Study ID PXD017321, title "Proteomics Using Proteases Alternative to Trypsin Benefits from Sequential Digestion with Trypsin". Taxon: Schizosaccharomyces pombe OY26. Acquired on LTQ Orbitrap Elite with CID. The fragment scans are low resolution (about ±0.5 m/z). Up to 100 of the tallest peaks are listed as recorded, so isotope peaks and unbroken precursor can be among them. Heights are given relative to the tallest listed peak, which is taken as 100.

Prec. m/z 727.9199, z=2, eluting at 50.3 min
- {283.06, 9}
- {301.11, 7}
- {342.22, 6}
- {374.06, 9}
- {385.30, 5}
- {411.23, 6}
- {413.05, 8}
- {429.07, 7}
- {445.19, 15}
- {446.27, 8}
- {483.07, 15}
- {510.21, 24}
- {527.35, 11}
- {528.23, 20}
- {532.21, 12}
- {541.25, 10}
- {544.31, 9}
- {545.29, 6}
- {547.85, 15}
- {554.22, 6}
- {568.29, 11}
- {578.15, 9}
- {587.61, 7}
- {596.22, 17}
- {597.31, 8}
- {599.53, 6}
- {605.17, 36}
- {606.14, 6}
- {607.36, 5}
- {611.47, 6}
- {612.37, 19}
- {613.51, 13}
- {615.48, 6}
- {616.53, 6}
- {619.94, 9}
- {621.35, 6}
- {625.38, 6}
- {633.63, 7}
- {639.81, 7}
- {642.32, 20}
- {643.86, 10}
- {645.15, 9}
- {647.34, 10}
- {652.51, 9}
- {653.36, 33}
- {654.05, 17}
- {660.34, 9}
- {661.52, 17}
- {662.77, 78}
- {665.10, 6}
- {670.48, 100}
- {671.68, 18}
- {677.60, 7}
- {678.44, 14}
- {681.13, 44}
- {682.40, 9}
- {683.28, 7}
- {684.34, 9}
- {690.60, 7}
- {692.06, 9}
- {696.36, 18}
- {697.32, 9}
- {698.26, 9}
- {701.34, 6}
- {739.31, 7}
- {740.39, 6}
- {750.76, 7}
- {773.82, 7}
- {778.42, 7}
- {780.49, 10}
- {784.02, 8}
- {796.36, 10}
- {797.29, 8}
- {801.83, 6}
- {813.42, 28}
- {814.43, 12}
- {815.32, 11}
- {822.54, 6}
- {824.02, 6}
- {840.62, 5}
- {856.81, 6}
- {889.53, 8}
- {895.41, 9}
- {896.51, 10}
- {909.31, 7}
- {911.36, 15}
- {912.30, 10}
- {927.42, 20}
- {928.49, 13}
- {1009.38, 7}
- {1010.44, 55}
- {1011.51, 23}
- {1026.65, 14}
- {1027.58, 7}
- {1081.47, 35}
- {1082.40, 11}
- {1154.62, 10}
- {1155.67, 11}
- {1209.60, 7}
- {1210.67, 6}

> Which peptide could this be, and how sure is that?
1. DGKKVNPTAVAKNL	firm

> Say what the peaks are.
283.06	b3-H2O
301.11	b3
374.06	y3
411.23	b4-H2O
429.07	b4
445.19	y4
510.21	b5-H2O
528.23	b5
544.31	y5
605.17	b12++
625.38	b6-NH3
642.32	b6
662.77	b13++
670.48	y13++
739.31	b7
796.36	y8-NH3
813.42	y8
814.43	y8 iso1
911.36	b9
912.30	b9 iso1
927.42	y9
928.49	y9 iso1
1010.44	b10
1011.51	b10 iso1
1026.65	y10
1027.58	y10 iso1
1081.47	b11
1082.40	b11 iso1
1154.62	y11
1209.60	b12
1210.67	b12 iso1